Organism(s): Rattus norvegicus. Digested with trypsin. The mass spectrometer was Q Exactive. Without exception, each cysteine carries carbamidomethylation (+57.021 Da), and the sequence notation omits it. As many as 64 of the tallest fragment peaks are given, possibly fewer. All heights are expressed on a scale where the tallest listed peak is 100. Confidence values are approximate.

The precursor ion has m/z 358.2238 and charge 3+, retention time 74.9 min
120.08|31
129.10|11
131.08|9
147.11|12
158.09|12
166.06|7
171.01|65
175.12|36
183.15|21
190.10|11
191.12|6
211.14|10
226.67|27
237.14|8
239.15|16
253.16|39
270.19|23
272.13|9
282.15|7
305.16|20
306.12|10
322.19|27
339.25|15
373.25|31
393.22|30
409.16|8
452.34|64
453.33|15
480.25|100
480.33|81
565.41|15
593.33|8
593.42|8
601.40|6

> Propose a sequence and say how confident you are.
IRPILSAFR (99%)

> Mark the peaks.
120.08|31 imm. F
129.10|11 ?
131.08|9 ?
147.11|12 ?
158.09|12 y1-NH3+
166.06|7 ?
171.01|65 ?
175.12|36 y1+
183.15|21 PI-CO internal
190.10|11 ?
191.12|6 ?
211.14|10 PI internal
226.67|27 ?
237.14|8 ?
239.15|16 ?
253.16|39 b2-NH3+
270.19|23 b2+
272.13|9 ?
282.15|7 ?
305.16|20 y2-NH3+
306.12|10 ?
322.19|27 y2+
339.25|15 a3+
373.25|31 ?
393.22|30 y3+
409.16|8 ?
452.34|64 ?
453.33|15 ?
480.25|100 y4+
480.33|81 b4+
565.41|15 a5+
593.33|8 y5+
593.42|8 b5+
601.40|6 ?

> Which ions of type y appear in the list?
y1, y2, y3, y4 and y5.